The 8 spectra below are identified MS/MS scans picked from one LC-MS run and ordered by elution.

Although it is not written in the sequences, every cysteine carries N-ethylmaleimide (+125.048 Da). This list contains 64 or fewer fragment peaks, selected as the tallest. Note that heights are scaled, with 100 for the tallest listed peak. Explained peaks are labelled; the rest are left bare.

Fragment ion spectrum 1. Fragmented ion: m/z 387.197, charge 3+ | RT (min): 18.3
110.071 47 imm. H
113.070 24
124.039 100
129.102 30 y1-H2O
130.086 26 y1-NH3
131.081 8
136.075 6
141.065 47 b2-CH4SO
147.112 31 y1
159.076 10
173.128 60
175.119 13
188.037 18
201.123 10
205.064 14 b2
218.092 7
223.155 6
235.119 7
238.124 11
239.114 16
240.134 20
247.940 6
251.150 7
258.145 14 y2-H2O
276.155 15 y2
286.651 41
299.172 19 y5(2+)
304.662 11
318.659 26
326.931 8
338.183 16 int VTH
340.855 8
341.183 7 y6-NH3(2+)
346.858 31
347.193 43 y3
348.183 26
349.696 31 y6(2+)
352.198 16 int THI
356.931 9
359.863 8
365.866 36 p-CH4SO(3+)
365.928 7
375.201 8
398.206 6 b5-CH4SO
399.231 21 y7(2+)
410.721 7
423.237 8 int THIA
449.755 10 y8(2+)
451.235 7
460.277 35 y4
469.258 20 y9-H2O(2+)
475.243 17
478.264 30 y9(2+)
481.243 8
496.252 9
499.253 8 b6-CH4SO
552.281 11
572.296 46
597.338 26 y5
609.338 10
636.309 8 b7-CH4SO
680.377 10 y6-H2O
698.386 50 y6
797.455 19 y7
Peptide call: GM(ox)GTVTHIAEK (confidence 0.99)

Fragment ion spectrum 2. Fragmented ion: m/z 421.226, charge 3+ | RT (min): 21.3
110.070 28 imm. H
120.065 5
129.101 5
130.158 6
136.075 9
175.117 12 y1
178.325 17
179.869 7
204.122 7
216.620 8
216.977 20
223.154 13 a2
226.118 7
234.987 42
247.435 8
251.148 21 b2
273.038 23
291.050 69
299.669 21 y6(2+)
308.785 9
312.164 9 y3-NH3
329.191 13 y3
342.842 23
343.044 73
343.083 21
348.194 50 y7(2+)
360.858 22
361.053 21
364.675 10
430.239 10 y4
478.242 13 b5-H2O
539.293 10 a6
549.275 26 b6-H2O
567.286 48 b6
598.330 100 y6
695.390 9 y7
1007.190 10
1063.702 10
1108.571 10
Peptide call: HLASSAPPATPGR (confidence 0.99)

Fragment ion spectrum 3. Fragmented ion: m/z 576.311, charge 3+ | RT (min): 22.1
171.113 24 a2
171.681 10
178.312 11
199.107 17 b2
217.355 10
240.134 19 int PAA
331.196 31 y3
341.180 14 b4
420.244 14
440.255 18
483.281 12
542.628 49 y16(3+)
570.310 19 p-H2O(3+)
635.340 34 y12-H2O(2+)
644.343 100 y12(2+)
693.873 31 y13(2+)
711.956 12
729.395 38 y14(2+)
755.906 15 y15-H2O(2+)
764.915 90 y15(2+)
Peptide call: TPAAVPPRPSPSHTPSK (confidence 0.90)

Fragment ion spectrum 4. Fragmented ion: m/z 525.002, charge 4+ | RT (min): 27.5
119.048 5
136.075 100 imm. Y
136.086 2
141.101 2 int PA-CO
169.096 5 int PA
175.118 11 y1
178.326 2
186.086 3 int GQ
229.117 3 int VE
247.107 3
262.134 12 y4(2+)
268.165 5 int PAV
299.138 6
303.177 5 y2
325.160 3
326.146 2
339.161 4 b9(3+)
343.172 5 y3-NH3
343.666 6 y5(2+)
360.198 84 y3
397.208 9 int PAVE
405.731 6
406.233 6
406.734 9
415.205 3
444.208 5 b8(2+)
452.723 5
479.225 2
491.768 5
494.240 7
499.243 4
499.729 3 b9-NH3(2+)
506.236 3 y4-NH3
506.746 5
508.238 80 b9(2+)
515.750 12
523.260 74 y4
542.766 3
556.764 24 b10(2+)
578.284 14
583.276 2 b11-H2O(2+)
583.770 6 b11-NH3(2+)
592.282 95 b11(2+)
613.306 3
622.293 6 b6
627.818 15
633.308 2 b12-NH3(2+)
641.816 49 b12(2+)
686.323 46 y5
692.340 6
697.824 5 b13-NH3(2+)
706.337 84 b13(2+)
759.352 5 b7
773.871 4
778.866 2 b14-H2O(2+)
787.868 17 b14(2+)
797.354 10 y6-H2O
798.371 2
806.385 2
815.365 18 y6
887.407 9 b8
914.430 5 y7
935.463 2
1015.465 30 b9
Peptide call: ADAQHVHQQPAVEYYGQR (confidence 0.99)

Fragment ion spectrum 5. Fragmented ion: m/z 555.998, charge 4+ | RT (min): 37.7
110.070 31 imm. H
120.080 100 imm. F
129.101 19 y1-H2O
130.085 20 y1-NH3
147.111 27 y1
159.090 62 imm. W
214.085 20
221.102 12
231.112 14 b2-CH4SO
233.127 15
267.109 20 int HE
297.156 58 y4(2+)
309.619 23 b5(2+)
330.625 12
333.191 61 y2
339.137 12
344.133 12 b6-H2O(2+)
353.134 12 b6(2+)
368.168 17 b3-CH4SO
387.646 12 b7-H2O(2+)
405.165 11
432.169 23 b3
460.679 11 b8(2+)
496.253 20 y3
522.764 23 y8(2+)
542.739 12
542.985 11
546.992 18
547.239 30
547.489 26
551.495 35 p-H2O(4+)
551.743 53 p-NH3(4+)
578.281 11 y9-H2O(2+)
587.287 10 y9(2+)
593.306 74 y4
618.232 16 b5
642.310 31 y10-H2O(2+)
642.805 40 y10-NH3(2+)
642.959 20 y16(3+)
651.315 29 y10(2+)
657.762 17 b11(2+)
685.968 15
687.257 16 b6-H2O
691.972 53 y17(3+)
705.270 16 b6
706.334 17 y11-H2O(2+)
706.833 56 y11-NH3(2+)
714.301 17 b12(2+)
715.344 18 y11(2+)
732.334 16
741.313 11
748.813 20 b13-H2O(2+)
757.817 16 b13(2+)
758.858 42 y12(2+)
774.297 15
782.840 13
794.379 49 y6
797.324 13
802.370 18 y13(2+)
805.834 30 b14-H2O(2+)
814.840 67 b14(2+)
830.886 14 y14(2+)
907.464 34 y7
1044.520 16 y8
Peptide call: FM(ox)HEGSSQQEHLSNPYWK (confidence 0.99)

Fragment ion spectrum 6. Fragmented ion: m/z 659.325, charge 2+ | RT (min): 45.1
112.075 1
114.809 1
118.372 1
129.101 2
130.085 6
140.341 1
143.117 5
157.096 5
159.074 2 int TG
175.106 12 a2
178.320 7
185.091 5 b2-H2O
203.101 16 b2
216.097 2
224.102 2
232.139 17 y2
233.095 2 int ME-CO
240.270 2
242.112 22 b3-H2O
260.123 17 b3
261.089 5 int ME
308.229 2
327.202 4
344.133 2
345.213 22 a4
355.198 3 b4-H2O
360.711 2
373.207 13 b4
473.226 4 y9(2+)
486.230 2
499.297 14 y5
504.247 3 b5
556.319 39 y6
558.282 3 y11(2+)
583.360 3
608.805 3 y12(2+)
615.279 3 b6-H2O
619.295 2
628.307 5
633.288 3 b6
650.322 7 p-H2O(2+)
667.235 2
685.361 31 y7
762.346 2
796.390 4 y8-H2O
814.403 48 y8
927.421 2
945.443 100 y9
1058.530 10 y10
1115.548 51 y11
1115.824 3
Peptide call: TTGIMEEGPGIGR (confidence 0.99)

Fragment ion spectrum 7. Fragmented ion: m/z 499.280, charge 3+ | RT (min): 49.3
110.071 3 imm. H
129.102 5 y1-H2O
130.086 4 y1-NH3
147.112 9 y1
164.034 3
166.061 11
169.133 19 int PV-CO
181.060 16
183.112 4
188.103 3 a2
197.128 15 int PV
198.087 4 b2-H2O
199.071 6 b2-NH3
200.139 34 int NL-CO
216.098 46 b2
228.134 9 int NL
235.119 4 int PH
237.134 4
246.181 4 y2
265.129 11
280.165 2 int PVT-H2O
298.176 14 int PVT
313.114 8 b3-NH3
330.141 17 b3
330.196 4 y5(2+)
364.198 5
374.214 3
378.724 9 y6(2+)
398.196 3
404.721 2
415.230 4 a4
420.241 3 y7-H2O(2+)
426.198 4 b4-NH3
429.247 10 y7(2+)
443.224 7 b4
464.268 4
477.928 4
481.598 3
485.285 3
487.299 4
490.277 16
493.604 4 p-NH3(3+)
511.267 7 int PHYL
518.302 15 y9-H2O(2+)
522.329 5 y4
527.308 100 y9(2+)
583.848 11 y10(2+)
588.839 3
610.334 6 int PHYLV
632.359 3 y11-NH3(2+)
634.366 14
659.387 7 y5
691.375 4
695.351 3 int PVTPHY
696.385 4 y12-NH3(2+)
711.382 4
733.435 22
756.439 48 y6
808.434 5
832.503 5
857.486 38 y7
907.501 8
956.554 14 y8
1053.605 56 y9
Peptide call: SQNLPVTPHYLVK (confidence 0.99)

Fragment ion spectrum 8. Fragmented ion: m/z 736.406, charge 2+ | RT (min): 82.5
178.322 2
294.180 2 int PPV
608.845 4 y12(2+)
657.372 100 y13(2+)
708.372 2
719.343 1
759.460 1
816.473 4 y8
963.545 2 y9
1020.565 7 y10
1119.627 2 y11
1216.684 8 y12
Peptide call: SAPPVGFGGGILLMR (confidence 0.99)

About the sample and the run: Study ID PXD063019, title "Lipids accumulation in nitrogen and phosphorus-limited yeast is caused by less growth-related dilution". Species listed for the study: Yarrowia lipolytica and Rhodotorula toruloides. Sample conditions: strain: IFO0880; material: cells; method: label-free data-dependent acquisition, Orbitrap Fusion Lumos. Cleavage enzyme: trypsin. The fragmentation method was HCD.